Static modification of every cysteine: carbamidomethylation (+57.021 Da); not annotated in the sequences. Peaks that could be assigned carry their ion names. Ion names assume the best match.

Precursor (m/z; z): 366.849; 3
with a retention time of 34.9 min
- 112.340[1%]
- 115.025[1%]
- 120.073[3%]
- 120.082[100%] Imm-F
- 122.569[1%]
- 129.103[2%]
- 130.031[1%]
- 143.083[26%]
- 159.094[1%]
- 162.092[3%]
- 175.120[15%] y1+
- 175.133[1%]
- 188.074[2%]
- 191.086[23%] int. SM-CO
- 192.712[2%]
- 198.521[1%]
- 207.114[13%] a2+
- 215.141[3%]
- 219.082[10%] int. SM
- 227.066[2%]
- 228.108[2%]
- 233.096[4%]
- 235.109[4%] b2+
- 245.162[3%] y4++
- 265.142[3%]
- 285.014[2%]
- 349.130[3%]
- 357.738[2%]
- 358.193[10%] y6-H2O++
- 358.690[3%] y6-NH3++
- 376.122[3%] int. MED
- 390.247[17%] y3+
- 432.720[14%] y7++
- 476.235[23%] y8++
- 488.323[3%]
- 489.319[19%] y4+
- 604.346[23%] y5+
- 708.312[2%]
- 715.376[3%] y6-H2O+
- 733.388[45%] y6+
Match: FSMEDVSKR
Match confidence: near certain, 99%
Also possible: none found
Formula: C46H75N13O16S
Intensity explained: 82%
From protein: Cyclin-dependent kinase 18 (CDK18, Q07002)
Protein positions: 88-96
Species: Homo sapiens
Observed mass: 1097.525 Da
Residues whose order the peaks leave open: S7-K8

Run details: The biological material was derived from Homo sapiens. Digestion was done with trypsin. Tandem mass spectra were obtained by HCD.